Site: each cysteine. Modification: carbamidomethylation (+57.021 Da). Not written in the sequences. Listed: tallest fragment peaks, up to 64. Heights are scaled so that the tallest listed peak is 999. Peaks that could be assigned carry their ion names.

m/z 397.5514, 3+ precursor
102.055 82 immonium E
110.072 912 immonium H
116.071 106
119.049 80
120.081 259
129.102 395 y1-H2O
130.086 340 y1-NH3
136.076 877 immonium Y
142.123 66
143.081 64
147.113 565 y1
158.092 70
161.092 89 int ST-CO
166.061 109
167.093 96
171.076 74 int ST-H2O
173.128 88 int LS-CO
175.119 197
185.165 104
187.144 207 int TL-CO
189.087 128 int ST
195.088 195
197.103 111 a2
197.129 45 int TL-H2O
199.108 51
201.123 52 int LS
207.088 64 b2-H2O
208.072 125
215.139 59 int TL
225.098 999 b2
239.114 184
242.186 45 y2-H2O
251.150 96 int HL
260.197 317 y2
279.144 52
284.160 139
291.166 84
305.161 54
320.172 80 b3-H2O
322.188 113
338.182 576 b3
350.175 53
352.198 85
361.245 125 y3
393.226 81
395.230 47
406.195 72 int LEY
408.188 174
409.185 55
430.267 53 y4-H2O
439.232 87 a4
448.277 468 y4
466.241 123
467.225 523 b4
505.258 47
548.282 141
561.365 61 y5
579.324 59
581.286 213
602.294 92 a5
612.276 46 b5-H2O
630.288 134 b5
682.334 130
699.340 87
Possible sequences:
- SHLEYLSTLK: 99%
Formula: C54H87N13O17
Calculated mass: 1189.6343 Da
Precursor mass error: -1.6 ppm
Intensity explained: 70%
Backbone bonds with an ion: 8 of 9
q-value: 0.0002
Protein match: Amino acid transporter heavy chain SLC3A2 (Slc3a2, P10852)
Residues: 139-148
Organism: Mus musculus
Order not fixed by the main ion series: S1-H2

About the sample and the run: Organism: Mus musculus. The sample: strain: C57BL/6J; material: hippocampus; time: 7 days after status epilepticus induction. The proteins were cleaved with trypsin. Spectrometer: Q Exactive.